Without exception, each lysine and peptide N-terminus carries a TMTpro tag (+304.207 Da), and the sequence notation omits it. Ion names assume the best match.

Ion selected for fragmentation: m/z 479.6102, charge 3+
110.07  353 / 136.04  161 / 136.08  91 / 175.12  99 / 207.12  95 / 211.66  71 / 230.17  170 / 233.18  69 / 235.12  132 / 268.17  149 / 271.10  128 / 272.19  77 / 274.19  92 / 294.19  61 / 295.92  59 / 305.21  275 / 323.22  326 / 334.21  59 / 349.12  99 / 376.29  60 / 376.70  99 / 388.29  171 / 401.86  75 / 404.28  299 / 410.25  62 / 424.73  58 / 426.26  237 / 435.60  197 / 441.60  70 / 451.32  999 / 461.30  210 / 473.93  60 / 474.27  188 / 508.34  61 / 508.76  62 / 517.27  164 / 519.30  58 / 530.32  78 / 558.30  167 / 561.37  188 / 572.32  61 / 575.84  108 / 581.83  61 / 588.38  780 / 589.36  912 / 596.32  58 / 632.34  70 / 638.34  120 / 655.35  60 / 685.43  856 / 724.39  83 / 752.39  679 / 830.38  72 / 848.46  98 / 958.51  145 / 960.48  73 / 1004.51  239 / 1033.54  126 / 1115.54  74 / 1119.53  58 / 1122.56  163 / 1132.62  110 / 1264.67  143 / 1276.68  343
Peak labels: 110.07 = immonium H; 207.12 = internal PH-28; 235.12 = internal PH; 305.21 = tag ion; 349.12 = internal GQM[Dioxidation]; 376.29 = a1; 404.28 = b1; 424.73 = y4^2; 451.32 = y1; 461.30 = b2; 473.93 = precursor-17^3; 508.76 = y6-17^2; 517.27 = y6^2; 561.37 = a3; 588.38 = y2; 589.36 = b3; 685.43 = y3; 724.39 = a4; 752.39 = b4; 848.46 = y4; 1033.54 = y6
Matches: {"VGQM[Dioxidation]PHK": "probable"}
Calculated monoisotopic mass: 1435.8103 Da; Bonds covered: 6 of 6; Protein match: Transmembrane protein 143 (Tmem143, Q8VD26); Location: 205-211; Measured neutral mass: 1435.809 Da; Stretches of unproven order: none

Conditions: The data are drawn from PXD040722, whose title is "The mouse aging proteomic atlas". The sample derives from Mus musculus. Sample details: strain: C57BL/6J; genotype: wild type; mixed in run: ages 6, 15, 24 and 30 months. Peptides were generated by digestion with trypsin. Note that the instrument was Orbitrap Fusion Lumos.